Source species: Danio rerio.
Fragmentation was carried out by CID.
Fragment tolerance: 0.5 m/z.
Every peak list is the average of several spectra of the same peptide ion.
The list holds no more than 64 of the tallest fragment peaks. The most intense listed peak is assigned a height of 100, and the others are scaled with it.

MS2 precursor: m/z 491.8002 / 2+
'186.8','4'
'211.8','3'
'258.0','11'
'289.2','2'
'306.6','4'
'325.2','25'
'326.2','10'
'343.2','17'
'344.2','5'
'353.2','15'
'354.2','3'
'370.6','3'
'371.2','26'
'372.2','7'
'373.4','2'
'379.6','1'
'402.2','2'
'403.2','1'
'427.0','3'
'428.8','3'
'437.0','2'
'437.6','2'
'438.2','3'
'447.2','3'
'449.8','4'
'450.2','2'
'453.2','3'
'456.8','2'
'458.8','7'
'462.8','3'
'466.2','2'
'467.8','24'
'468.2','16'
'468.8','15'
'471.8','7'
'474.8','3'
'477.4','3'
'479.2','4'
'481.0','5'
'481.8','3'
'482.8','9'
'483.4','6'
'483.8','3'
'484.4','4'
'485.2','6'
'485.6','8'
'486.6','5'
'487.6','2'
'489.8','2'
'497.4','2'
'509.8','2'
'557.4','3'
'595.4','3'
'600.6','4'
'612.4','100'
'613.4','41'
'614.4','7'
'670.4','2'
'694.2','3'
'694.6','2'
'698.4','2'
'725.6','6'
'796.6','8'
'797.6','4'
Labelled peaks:
y3 +AAK 289.2
y6 +PIL 612.4
y7 +I 725.6
y8 +A 796.6
b3 +ADA 258.0
b4 +I 371.2
b5 +P 468.2
y6-NH3 595.4
b4-H2O 353.2
a4 343.2
p-H2O++ 482.8
b4-H2O isotope 354.2
b4 isotope 372.2
y6 isotope 613.4
y8 isotope 797.6
Rank 1: ADAIPILAAK
Match confidence: 99%
Elemental formula: C45H79N11O13 | Matched intensity: 55% | Order not fixed by the main ion series: A1-D2, A8-K10